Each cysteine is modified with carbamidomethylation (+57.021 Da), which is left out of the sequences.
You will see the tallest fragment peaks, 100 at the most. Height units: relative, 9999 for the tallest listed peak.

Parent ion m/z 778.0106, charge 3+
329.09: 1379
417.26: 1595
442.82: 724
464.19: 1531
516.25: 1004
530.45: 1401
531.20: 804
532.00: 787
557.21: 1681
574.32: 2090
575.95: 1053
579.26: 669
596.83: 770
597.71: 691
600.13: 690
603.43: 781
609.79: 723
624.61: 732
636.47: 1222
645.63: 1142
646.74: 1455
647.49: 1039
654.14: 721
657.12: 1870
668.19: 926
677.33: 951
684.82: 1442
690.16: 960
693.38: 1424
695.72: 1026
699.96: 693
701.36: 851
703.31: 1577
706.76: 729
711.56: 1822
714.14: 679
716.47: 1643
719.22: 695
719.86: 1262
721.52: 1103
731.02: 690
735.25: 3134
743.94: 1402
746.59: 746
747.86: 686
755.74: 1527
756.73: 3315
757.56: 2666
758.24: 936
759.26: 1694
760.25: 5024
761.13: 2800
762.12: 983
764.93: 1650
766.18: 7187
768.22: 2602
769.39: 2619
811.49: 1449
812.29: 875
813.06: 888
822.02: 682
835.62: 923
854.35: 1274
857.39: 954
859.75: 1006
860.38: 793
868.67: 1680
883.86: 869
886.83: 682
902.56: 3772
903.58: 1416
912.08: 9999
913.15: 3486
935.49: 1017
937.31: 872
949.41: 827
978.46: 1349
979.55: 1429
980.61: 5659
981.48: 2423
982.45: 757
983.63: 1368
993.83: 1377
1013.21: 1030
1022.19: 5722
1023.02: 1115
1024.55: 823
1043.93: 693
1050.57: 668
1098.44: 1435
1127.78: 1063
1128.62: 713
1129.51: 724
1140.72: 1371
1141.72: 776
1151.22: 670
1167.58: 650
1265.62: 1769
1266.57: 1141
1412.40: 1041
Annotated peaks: 912.08 y15++, 1022.19 y17++, 902.56 y7+, 735.25 y18+++, 768.22 y12++, 868.67 y14++, 417.26 y3+, 703.31 y11++, 811.49 y13++, 693.38 b6-H2O+, 903.58 y7+ iso1, 530.45 y4+, 329.09 b3-H2O+, 993.83 y16++, 575.95 b10-H2O++, 835.62 b14-H2O++, 579.26 b5-H2O+
Peptide call: ECGYSNSEIKDFQEDINQR, probability 99%
Elemental formula: C96H146N28O38S
Calculated mass: 2331.0074 Da
Mass error: +1.1 ppm
Matched intensity: 27%
Cleavages seen: 11 of 18
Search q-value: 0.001
Organism: Ceratopteris richardii
Measured neutral mass: 2331.010 Da
Order taken from the database: I9-F12, Q13-D15, N17-R19

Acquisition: Species: Ceratopteris richardii. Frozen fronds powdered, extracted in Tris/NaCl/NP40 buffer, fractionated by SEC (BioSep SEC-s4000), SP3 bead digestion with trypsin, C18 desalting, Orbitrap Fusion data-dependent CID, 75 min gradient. The sample: run type: fraction series; material: frond extract; extract: native extract, size exclusion chromatography. Proteins were digested with trypsin. Run on Orbitrap Fusion. MS2 resolution: low (0.5 m/z tolerance).